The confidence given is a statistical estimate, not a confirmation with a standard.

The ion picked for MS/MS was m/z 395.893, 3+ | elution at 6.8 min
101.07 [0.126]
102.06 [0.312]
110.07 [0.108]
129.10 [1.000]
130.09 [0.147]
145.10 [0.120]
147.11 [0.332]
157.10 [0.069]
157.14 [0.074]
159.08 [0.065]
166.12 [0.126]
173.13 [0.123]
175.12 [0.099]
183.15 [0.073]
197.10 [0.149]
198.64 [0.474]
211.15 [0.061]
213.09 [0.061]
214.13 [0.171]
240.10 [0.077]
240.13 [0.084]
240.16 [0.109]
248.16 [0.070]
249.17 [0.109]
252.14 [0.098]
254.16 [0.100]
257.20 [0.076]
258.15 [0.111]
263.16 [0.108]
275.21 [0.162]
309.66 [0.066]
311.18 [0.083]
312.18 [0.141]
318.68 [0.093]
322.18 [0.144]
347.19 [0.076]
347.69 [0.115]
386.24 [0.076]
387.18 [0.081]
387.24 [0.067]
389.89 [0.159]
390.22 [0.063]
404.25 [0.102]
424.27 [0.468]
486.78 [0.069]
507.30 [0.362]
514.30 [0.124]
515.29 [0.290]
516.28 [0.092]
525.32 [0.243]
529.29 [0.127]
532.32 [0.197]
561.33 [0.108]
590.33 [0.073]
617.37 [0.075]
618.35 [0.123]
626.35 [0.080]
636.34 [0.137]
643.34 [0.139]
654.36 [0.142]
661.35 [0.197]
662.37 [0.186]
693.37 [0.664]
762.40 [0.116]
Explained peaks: 101.07 (Imm-Q) | 102.06 (Imm-E) | 129.10 (y1-H2O) | 130.09 (y1-NH3) | 147.11 (y1) | 183.15 (PL-CO internal) | 197.10 (b2-NH3) | 211.15 (PL internal) | 214.13 (b2) | 254.16 (b5-H2O^2) | 257.20 (y2-H2O) | 258.15 (y4-NH3^2) | 263.16 (b5^2) | 275.21 (y2) | 311.18 (b3) | 318.68 (b6-H2O^2) | 322.18 (y5-H2O^2) | 386.24 (y3-H2O) | 389.89 (prec-H2O^3) | 390.22 (prec-NH3^3) | 404.25 (y3) | 424.27 (b4) | 486.78 (y8^2) | 507.30 (b5-H2O) | 514.30 (y4-H2O) | 515.29 (y4-NH3) | 525.32 (b5) | 532.32 (y4) | 636.34 (b6-H2O) | 643.34 (y5-H2O) | 654.36 (b6) | 661.35 (y5) | 762.40 (y6)
Leading candidate: GRPLTEQEKK (0.99)
Monoisotopic mass: 1184.6513 Da; Explained intensity: 61%; Bonds covered: 8 of 9; Source protein: Lytic transglycosylase (C3Y92_03135, A0A4P6HH34); Precursor neutral mass: 1184.657 Da

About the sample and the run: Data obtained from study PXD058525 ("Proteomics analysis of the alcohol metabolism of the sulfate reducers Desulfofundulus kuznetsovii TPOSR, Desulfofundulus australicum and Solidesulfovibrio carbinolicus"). Digested with trypsin. The measurements used Orbitrap Exploris 480 as the mass spectrometer and HCD for fragmentation.